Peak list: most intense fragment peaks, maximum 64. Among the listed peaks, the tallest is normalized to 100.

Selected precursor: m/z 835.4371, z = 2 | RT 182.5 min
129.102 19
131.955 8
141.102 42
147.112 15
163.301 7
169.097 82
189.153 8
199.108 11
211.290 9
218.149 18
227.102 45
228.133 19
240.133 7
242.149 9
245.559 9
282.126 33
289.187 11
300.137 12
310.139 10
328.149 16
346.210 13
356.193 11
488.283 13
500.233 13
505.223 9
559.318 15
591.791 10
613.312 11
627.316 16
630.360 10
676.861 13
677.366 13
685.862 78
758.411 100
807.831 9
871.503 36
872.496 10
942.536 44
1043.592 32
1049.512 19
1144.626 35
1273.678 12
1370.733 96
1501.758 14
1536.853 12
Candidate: APMPETTALGAAAAAGAAK
Match probability: 90%
PTMs: none
Calculated mass: 1668.8505 Da
Precursor mass error: +5.5 ppm
Share of listed intensity explained: 83%
Cleavages seen: 15 of 18
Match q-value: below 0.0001
Neutral mass: 1668.860 Da
Residues the ladder does not order: A1-P2, G10-A11
Peak identities: [(129.102, "y1-H2O"), (141.102, "a2"), (147.112, "y1"), (169.097, "b2"), (199.108, "int(PE-CO)"), (218.149, "y2"), (227.102, "int(PE)"), (242.149, "int(ALG)"), (282.126, "b3-H2O"), (289.187, "y3"), (300.137, "b3"), (310.139, "int(PET-H2O)"), (328.149, "int(PET)"), (346.210, "y4"), (488.283, "y6"), (500.233, "int(PETTA)"), (559.318, "y7"), (630.360, "y8"), (676.861, "y16-H2O^2+"), (677.366, "y16-NH3^2+"), (685.862, "y16^2+"), (758.411, "y10"), (871.503, "y11"), (942.536, "y12"), (1043.592, "y13"), (1144.626, "y14"), (1273.678, "y15"), (1370.733, "y16"), (1501.758, "y17")]

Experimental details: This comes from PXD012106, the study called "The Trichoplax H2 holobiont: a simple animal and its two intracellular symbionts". The sample analysed here came from Trichoplax sp. H2. Conditions of this sample: material: whole animals. The sample was digested using trypsin. Fragmentation: HCD; instrument: Q Exactive.